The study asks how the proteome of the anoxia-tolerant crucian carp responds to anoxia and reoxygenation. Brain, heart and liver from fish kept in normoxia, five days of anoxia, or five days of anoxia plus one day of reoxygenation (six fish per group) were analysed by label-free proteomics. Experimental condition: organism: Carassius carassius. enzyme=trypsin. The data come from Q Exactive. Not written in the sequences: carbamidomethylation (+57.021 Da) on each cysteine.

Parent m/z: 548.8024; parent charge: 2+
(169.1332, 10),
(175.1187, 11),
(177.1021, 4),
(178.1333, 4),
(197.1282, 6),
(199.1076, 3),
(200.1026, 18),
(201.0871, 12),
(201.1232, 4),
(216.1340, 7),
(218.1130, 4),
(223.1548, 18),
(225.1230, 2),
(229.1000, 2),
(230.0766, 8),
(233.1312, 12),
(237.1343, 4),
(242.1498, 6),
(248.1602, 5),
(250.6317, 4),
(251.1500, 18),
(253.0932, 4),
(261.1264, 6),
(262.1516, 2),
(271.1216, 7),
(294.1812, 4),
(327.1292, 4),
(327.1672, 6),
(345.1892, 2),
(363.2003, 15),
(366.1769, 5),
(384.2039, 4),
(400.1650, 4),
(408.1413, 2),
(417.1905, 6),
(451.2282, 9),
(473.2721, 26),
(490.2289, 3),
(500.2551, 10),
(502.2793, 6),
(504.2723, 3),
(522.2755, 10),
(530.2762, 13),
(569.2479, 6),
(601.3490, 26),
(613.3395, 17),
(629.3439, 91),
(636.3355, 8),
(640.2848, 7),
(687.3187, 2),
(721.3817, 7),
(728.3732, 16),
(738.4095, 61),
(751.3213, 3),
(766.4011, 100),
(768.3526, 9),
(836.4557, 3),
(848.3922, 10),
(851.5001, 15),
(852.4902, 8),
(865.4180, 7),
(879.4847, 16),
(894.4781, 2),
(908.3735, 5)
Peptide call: MREIVHIQA (prob. 50%); else MREIVHLQA (prob. 50%)
Labelled peaks (top candidate):
200.1026 → y_2-H2O
201.0871 → y_2-NH3
218.1130 → y_2
271.1216 → b_2-NH3
400.1650 → b_3-NH3
417.1905 → b_3
451.2282 → y_4-NH3
502.2793 → a_4
504.2723 → b_8^2+
530.2762 → b_4
601.3490 → a_5
629.3439 → b_5
738.4095 → a_6
766.4011 → b_6
879.4847 → b_7